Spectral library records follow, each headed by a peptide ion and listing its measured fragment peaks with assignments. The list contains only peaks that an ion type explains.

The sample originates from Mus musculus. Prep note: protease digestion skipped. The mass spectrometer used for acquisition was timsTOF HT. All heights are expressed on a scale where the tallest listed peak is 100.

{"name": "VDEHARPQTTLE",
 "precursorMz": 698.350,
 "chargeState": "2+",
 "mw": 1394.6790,
 "peak_mz": [517.752, 526.776, 552.240, 559.274, 568.275, 591.299, 615.815, 624.817, 648.810, 688.352, 689.339, 689.834, 708.339, 915.487],
 "abundance": [30, 49, 29, 29, 63, 57, 48, 50, 35, 100, 25, 47, 21, 33],
 "label": ["b9++", "y9++", "b5", "b10-H2O++", "b10++", "y5", "b11-H2O++", "b11++", "y11++", "y6", "precursor-H2O++", "precursor-NH3++", "b6", "y8"]}
Estimated probability: 0.99

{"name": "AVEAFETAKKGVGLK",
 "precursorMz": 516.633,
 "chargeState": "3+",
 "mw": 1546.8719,
 "peak_mz": [300.155, 317.219, 459.932, 473.311, 580.345, 589.351, 601.402, 624.871, 680.383, 689.393, 729.493, 800.537],
 "abundance": [10, 8, 5, 11, 7, 34, 5, 58, 25, 100, 6, 8],
 "label": ["b3", "y3", "y13+++", "y5", "y11-H2O++", "y11++", "y6", "y12++", "y13-H2O++", "y13++", "y7", "y8"]}
Estimated probability: 0.99

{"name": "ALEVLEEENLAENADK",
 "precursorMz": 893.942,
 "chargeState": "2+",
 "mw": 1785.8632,
 "peak_mz": [314.172, 315.171, 385.246, 413.240, 447.220, 498.333, 526.324, 576.262, 629.291, 637.358, 647.303, 655.368, 737.363, 760.381, 784.410, 801.882, 874.426, 885.430, 913.459, 1003.471, 1027.494, 1132.510, 1140.583, 1261.558, 1374.632],
 "abundance": [59, 14, 16, 100, 38, 12, 80, 52, 13, 13, 91, 82, 29, 16, 43, 24, 39, 9, 29, 41, 22, 58, 8, 44, 21],
 "label": ["b3", "y3-H2O", "a4", "b4", "y4", "a5", "b5", "y5", "y6-H2O", "b6-H2O", "y6", "b6", "y13++", "y7", "b7", "y14++", "y8", "precursor-NH3++", "b8", "y9", "b9", "y10", "b10", "y11", "y12"]}
Estimated probability: 0.99

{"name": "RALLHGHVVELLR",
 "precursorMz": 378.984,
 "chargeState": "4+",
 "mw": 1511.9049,
 "peak_mz": [243.133, 288.203, 313.234, 324.203, 324.697, 341.230, 342.204, 384.257, 393.229, 401.287, 429.266, 437.286, 454.316, 512.324, 530.332, 563.378, 591.371, 611.387, 620.397, 629.396, 630.389, 648.395, 757.464, 785.459],
 "abundance": [6, 13, 19, 4, 4, 4, 8, 5, 6, 36, 7, 6, 18, 8, 34, 15, 27, 6, 14, 30, 4, 100, 3, 4],
 "label": ["EL internal", "y2", "a3", "b3-NH3", "b6++", "b3", "VEL internal", "y3-NH3", "b7++", "y3", "y11+++", "b4-NH3", "b4", "y4-H2O", "y4", "a5", "b5", "y5-H2O", "a6", "y5", "b6-H2O", "b6", "a7", "b7"]}
Estimated probability: 0.99